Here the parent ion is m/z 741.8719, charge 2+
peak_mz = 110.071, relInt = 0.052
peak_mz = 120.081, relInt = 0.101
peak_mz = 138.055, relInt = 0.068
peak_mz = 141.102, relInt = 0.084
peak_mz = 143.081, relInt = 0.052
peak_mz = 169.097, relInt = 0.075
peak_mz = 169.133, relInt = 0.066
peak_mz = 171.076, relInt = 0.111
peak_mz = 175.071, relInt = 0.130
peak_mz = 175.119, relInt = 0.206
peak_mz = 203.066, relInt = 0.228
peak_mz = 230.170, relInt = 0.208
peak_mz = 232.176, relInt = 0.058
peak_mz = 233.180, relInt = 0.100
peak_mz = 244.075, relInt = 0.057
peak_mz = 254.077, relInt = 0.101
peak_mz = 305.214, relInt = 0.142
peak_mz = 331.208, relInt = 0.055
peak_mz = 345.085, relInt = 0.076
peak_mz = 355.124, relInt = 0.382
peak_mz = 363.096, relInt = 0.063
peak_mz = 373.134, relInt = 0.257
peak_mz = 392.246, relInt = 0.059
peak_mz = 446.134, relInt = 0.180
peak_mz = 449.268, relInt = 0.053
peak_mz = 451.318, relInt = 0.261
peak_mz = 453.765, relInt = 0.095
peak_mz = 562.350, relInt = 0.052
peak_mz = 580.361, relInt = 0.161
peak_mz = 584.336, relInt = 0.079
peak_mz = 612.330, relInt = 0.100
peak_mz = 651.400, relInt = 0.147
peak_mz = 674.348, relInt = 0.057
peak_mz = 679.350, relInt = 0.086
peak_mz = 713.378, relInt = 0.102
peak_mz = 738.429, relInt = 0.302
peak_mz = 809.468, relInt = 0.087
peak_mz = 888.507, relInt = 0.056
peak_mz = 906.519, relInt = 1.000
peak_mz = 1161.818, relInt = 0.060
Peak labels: 451.318: y1+ +K[TMTpro], 580.361: y2+ +E, 651.400: y3+ +A, 738.429: y4+ +S, 809.468: y5+ +A, 906.519: y6+ +P, 453.765: y6++, 203.066: b2+ +DS, 363.096: b3+ +C[Carbamidomethyl], 562.350: y2-H2O+, 888.507: y6-H2O+, 345.085: b3-H2O+, 446.134: b4-H2O+, 175.071: a2+, 141.102: internal-PA-CO, 169.097: internal-PA, 305.214: whole tag
Best hit: DSC[Carbamidomethyl]TLPASAEK[TMTpro] - very strong
PTMs: carbamidomethylation on C3 and a TMTpro tag on K11; Molecular formula: C55[13C]7H104N14[15N]2O23S; Monoisotopic mass: 1481.7356 Da; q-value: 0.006; Precursor neutral mass: 1481.729 Da; Order not shown by the fragments: D1-S2, T4-L5

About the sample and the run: This sample is of Homo sapiens origin. The proteins had been digested by trypsin. Setup: Orbitrap Exploris 480, HCD.